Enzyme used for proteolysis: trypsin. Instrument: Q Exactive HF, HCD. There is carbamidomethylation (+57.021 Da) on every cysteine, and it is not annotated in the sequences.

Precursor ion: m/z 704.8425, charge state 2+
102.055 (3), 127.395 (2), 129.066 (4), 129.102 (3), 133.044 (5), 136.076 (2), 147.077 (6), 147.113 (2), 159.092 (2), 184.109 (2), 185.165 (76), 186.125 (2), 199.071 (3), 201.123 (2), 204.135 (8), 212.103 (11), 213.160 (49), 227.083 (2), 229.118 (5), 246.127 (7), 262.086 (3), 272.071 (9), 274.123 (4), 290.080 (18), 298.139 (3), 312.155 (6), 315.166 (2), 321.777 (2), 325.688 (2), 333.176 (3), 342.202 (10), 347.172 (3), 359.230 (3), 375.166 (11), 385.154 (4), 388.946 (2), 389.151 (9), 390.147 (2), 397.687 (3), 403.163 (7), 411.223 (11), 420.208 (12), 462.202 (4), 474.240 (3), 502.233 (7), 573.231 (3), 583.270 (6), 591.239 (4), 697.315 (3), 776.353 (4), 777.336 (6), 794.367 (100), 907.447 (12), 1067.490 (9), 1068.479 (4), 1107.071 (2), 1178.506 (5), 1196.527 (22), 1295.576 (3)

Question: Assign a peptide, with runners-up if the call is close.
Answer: IVECIPNYSEGK 0.99

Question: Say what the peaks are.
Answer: 147.113 [y1 +K] | 204.135 [y2 +G] | 333.176 [y3 +E] | 420.208 [y4 +S] | 583.270 [y5 +Y] | 697.315 [y6 +N] | 794.367 [y7 +P] | 397.687 [y7(2+)] | 907.447 [y8 +I] | 1067.490 [y9 +C] | 1196.527 [y10 +E] | 213.160 [b2 +IV] | 342.202 [b3 +E] | 502.233 [b4 +C] | 129.102 [y1-18] | 186.125 [y2-18] | 315.166 [y3-18] | 776.353 [y7-18] | 777.336 [y7-17] | 1178.506 [y10-18] | 185.165 [a2] | 474.240 [a4] | 184.109 [internal-PN-28] | 201.123 [internal-VE-28] | 212.103 [internal-PN] | 229.118 [internal-VE] | 246.127 [internal-CI-28] | 262.086 [internal-EC-28] | 272.071 [internal-EC-18] | 274.123 [internal-CI] | 290.080 [internal-EC] | 375.166 [internal-PNY] | 385.154 [internal-ECI-18] | 389.151 [internal-VEC] | 403.163 [internal-ECI] | 462.202 [internal-PNYS] | 591.239 [internal-PNYSE] | 102.055 [imm. E] | 133.044 [imm. C(cam)] | 136.076 [imm. Y]

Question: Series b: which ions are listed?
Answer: b2, b3 and b4.

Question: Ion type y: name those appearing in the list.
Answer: y1, y2, y3, y4, y5, y6, y7, y8, y9 and y10.